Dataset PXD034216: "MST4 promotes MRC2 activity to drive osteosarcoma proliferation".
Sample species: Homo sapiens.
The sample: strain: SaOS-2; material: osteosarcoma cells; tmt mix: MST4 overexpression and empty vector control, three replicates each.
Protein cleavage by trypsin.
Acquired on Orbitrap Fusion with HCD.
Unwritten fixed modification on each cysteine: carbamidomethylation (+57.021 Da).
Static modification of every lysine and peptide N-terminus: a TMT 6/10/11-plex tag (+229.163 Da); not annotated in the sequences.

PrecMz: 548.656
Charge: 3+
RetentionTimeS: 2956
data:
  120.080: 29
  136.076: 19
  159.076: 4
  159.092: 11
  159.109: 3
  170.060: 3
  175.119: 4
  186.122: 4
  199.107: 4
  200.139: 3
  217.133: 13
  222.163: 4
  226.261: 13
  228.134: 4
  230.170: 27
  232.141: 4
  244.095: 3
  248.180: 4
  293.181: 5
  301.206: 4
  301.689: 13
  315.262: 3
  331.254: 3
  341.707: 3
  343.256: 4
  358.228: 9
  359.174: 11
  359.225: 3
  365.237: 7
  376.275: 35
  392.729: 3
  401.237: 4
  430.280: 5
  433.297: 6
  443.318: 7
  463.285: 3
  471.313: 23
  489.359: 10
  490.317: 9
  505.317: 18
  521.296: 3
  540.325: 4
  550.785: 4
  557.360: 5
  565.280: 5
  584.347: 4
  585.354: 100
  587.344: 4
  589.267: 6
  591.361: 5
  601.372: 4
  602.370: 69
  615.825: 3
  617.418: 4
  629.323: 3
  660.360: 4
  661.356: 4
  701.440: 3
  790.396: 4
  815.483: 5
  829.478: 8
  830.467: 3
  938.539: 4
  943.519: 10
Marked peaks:
y1 +K	376.28
y2 +E	505.32
y3 +P	602.37
y3++	301.69
y4 +V	701.44
y5 +N	815.48
b1 +A	301.21
b2 +G	358.23
b3 +I	471.31
b4 +N	585.35
b6 +PF	829.48
b7 +N	943.52
y7-H2O++	521.30
a3	443.32
a4	557.36
int IN-CO	200.14
int IN	228.13
int NPF	359.17
imm. F	120.08
cleaved tag	230.17
Proposed sequence: AGINPFNVPEK (prob. 0.99)
Explained intensity: 63% | Bonds covered: 9 of 10 | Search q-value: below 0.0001 | Measured neutral mass: 1642.946 Da | Order taken from the database: P5-F6